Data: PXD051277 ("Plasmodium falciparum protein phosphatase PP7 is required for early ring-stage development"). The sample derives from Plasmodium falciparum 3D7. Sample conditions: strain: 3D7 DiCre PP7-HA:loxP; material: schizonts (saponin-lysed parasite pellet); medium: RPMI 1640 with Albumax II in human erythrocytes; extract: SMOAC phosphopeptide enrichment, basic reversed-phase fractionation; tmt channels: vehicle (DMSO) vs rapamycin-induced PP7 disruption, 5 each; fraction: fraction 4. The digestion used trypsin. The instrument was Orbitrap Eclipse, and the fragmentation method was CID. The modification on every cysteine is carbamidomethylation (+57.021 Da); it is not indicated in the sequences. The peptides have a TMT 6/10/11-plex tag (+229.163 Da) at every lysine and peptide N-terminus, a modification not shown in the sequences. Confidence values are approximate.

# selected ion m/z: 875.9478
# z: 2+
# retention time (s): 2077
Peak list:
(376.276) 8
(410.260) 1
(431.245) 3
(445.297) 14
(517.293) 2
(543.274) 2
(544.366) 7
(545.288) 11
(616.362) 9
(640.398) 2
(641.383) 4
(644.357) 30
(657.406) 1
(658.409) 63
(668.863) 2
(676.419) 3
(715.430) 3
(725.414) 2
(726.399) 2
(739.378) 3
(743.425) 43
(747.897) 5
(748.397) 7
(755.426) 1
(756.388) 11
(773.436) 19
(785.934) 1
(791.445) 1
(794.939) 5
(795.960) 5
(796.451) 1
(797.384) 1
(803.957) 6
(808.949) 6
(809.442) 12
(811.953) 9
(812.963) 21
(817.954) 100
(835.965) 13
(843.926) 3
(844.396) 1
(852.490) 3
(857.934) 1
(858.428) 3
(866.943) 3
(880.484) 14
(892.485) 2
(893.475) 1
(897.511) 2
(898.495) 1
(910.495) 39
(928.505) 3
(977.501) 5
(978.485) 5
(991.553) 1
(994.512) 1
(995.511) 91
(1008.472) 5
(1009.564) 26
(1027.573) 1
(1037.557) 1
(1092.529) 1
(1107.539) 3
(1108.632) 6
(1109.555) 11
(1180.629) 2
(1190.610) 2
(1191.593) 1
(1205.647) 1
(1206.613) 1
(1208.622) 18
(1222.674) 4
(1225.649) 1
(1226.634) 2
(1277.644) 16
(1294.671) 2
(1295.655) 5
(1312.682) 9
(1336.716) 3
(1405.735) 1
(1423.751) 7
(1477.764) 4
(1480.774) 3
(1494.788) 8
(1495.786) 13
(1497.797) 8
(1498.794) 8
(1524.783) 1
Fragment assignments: y1 376.276; y2 543.274; y4 756.388; y6 1008.472; y7 1107.539; y8 1206.613; b2 431.245; b3 545.288; b4 644.357; b5 743.425; b6 880.484; b7 995.511; b8 1109.555; b9 1208.622; y2-H3PO4 445.297; y3-H3PO4 544.366; y4-H3PO4 658.409; y5-H3PO4 773.436; y6-H3PO4 910.495; y7-H3PO4 1009.564; y8-H3PO4 1108.632; y9-H3PO4 1222.674; y10-H3PO4 1336.716; y10-H3PO4²⁺ 668.863; b5-H2O 725.414; b5-NH3 726.399; b7-H2O 977.501; b7-NH3 978.485; b8-NH3 1092.529; b9-H2O 1190.610; b9-NH3 1191.593; b10-H3PO4 1277.644; a3 517.293; a4 616.362; a5 715.430; a6 852.490; a9 1180.629; precursor-H2O²⁺ 866.943
Suggested sequence: SNNVVHDNVS[Phospho]K - almost certain
Mods: phosphorylation on S10
Chemical formula: C65[13C]8H122N19[15N]2O26P
Error: -0.3 ppm
Share of listed intensity explained: 62%
Cleavages seen: 9 of 10
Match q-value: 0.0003
Source protein: Histone deacetylase complex subunit SAP18, putative (PF3D7_0711400, Q8IBX6)
Organism: Plasmodium falciparum
Observed mass: 1749.881 Da